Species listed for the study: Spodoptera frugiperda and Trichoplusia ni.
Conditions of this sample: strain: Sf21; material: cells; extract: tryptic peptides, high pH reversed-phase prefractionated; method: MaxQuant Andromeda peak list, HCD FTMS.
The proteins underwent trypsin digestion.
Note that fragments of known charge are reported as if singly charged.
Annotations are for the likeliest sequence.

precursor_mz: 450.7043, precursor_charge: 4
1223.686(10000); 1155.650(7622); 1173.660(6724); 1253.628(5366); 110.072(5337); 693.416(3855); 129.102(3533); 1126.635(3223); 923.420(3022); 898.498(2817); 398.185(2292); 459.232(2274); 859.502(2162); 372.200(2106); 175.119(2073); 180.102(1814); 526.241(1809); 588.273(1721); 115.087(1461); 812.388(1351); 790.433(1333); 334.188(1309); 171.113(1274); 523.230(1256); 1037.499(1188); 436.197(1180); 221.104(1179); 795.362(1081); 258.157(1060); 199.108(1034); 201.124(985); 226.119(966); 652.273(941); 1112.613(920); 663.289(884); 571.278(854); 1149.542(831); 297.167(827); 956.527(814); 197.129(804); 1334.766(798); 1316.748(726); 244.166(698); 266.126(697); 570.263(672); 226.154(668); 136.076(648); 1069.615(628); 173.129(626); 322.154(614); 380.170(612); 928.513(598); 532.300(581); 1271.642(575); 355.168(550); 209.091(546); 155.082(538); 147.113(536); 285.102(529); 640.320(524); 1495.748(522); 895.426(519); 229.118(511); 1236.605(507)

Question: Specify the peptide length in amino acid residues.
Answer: 14 residues in total.

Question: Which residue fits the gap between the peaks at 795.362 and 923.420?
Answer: Between the peaks lies a gap of 128.058, matching glutamine (Q), for which the residue mass is 128.059.

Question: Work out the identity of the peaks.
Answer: 175.119 (y1 +R); 322.154 (y2 +M[Oxidation]); 436.197 (y3 +N); 523.230 (y4 +S); 652.273 (y5 +E); 398.185 (b3 +LM[Oxidation]H); 795.362 (b6 +PYH); 923.420 (b7 +Q); 258.157 (y2-CH4SO); 372.200 (y3-CH4SO); 459.232 (y4-CH4SO); 588.273 (y5-CH4SO); 197.129 (b2-CH4SO); 334.188 (b3-CH4SO); 895.426 (a7); 110.072 (Imm-H); 136.076 (Imm-Y)

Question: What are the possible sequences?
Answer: LM[Oxidation]HPYHQPQESNM[Oxidation]R (confidence 0.99)

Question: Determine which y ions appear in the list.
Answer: y1, y2, y3, y4 and y5.

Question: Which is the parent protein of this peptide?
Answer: Latrophilin Cirl isoform X1 (LOC118280800, A0A9R0DYG6, Spodoptera frugiperda), residues 1477 to 1490 (other genes whose proteins hold it: 2).